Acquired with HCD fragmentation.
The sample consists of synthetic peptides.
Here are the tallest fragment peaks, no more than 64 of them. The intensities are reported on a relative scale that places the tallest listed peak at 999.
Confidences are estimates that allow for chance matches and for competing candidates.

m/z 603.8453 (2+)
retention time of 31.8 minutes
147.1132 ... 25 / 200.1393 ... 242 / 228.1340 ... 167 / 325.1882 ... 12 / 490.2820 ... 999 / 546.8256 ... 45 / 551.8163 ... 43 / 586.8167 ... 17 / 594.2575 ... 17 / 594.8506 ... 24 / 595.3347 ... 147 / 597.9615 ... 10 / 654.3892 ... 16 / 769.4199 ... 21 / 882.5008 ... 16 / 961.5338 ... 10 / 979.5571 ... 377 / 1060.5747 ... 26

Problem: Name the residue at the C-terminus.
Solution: Lysine, written K.

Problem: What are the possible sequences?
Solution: NLPLDHASLVK [0.99]

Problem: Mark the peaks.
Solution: 147.1132 [y1] | 200.1393 [a2] | 228.1340 [b2] | 325.1882 [b3] | 490.2820 [y9^2+] | 546.8256 [y10^2+] | 594.8506 [precursor-18^2+] | 595.3347 [precursor-17^2+] | 654.3892 [y6] | 769.4199 [y7] | 882.5008 [y8] | 961.5338 [y9-18] | 979.5571 [y9] | 1060.5747 [b10]

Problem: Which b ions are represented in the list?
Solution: b2, b3 and b10.

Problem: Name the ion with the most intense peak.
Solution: The signal at m/z 490.2820 is annotated y9^2+: the last 9 residues (PLDHASLVK), charge 2+.

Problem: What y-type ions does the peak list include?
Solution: y1, y6, y7, y8, y9 and y10.

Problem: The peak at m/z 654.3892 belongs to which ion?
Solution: The signal at m/z 654.3892 corresponds to y6, namely the last 6 residues (HASLVK), charge 1+.